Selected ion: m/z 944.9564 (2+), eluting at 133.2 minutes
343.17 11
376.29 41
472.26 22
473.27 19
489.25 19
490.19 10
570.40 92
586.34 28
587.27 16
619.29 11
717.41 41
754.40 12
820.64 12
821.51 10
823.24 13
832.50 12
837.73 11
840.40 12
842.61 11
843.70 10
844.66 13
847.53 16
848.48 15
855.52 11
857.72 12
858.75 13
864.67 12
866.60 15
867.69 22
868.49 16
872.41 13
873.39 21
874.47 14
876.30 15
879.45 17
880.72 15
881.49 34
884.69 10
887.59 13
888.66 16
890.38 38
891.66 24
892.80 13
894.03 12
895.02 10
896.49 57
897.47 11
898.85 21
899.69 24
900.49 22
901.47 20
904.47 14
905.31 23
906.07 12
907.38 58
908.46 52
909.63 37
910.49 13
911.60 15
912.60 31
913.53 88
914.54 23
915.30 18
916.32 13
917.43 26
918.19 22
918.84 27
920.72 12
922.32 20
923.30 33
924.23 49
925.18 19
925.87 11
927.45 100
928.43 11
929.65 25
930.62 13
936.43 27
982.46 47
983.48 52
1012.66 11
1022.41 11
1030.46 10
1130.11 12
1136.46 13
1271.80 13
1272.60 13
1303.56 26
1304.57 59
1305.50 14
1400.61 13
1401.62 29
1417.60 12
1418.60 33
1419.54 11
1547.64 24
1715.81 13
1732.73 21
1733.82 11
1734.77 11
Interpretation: [TMT6plex]-IENPALDC[Carbamidomethyl]EEGWAR
Estimated confidence: 90%
Modifications: a TMT 6/10/11-plex tag on the N-terminus and carbamidomethylation on C8 | Formula: C78[13C]4H126N21[15N]O27S | Calculated monoisotopic mass: 1887.8988 Da | Precursor mass error: -0.3 ppm | Intensity explained: 14% | Protein: Interferon-induced protein with tetratricopeptide repeats 2 (Ifit2, Q64112) | Location: 133-146 | Species: Mus musculus | Order taken from the database: P4-A5, C8-E9, G11-R14
Ions assigned:
y4 489.25
y7 907.38
y8 1022.41
y11 1303.56
y12 1417.60
b1 343.17
b2 472.26
b3 586.34
b5 754.40
b6 867.69
b7 982.46
b9 1271.80
b10 1400.61
b9 M+1 1272.60

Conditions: Species: Mus musculus. Proteins were subjected to digestion with trypsin. Spectra were acquired by CID fragmentation; the instrument was Orbitrap Fusion Lumos. Fragment tolerance: 0.5 m/z.